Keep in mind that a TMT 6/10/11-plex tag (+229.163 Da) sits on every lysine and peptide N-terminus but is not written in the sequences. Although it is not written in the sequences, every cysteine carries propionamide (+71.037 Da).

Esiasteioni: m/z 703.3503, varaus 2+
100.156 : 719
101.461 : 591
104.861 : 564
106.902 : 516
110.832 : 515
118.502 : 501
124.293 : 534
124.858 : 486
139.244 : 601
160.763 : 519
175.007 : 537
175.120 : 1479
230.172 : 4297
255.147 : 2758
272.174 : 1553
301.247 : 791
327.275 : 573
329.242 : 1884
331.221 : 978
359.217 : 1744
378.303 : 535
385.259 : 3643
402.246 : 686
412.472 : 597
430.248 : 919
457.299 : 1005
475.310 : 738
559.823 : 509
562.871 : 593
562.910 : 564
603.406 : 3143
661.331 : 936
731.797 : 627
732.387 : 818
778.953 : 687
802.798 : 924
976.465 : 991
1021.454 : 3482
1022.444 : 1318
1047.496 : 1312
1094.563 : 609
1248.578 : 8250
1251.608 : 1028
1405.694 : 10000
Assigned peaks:
- 175.120: y1
- 272.174: y2
- 385.259: y3
- 976.465: y9
- 1047.496: y10
- 359.217: b1
- 1021.454: b8
- 255.147: y2-NH3
- 331.221: a1
- 230.172: whole tag
Interpretation: EASGSACDLPR
Match confidence: 99%
Mods: only the fixed ones
Formula: C54[13C]4H97N16[15N]O21S
Theoretical neutral mass: 1404.6870 Da
Backbone bonds with an ion: 5 of 10
Taxon: Mus musculus
Precursor neutral mass: 1404.686 Da
Residues whose order the peaks leave open: S3-D8

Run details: Sample: Mus musculus. Sample conditions: material: brain myelin; mixed conditions: wild type and FA2H knockout at 6, 13 and 17 months. Protein digestion was performed with trypsin. The experiment used LTQ Orbitrap Velos as its mass spectrometer. Note that fragments of known charge are reported as if singly charged.